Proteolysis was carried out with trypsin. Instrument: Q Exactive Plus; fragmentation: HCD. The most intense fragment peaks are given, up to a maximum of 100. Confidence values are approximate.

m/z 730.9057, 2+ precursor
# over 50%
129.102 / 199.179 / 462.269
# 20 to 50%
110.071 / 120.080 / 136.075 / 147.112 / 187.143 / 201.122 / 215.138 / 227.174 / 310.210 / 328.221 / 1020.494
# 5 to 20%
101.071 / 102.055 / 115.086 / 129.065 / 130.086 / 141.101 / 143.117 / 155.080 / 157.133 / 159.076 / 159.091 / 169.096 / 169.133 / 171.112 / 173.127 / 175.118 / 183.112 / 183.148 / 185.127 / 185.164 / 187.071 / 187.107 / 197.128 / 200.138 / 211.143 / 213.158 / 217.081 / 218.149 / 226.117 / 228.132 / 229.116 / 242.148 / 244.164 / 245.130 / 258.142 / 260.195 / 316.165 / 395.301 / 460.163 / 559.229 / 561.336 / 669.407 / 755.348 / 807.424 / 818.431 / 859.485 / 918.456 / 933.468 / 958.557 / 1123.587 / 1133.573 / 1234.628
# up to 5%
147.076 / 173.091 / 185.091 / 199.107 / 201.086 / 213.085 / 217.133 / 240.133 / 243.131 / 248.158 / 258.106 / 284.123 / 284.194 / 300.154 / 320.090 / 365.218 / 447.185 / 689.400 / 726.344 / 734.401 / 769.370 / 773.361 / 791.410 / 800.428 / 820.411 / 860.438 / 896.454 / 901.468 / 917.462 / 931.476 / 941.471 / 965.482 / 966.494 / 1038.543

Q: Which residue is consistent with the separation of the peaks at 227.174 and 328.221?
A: Difference 101.047, in line with threonine (T) (residue mass 101.048).

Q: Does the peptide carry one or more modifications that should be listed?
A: Negative.

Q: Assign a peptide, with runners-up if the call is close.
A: ILTISDEQVPFAK (0.99)

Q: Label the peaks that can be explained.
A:
y4	462.269
y1-H2O	129.102
a2	199.179
internal LT-CO	187.143
imm. F	120.080
y9	1020.494
b2	227.174
y1	147.112
b3-H2O	310.210
internal LT	215.138
y2-NH3	201.122
b3	328.221
y1-NH3	130.086
y11	1234.628
y2	218.149
imm. E	102.055
y5	561.336
imm. Q	101.071
y7	818.431
y10	1133.573
y8	933.468
internal VP	197.128
internal PFA	316.165
internal VP-CO	169.133
y2-H2O	200.138
internal SDEQ	460.163
internal QV	228.132
y6	689.400
internal EQ	258.106
y3	365.218
y7-H2O	800.428

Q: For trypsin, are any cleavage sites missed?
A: It has none.

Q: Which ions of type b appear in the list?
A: b2 and b3.